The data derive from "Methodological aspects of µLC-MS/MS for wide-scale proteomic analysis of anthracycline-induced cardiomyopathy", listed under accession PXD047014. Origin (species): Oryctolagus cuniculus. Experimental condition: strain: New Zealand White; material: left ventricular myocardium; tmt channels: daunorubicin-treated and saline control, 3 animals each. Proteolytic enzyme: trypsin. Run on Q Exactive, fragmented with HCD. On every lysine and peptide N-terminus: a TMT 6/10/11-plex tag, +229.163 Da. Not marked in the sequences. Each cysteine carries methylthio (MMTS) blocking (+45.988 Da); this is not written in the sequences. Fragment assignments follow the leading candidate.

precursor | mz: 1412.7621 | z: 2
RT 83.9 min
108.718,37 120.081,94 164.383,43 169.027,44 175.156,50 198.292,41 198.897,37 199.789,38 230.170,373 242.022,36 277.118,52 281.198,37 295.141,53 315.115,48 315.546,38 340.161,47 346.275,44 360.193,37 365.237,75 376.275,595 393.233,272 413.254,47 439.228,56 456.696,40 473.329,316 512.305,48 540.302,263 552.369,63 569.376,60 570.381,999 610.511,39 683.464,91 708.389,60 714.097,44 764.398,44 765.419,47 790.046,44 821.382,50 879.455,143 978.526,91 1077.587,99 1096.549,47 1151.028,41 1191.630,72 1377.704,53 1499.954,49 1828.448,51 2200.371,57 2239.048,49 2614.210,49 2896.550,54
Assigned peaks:
120.081,Imm-F
230.170,tag ion
277.118,FE internal
295.141,FF internal
340.161,PAGN internal
365.237,a1
376.275,y1
393.233,b1
439.228,PAGNV internal
473.329,y2
512.305,a2
540.302,b2
552.369,y3-H2O
570.381,y3
683.464,y4
708.389,b4
765.419,b5
879.455,b6
978.526,b7
1077.587,b8
1191.630,b9
Likeliest peptide: YFPAGNVVNQGFFEENVLPPK
ID confidence: 99%
Calculated monoisotopic mass: 2823.5001 Da
Intensity explained: 74%
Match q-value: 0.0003
Stretches of unproven order: P3-A4, Q10-V17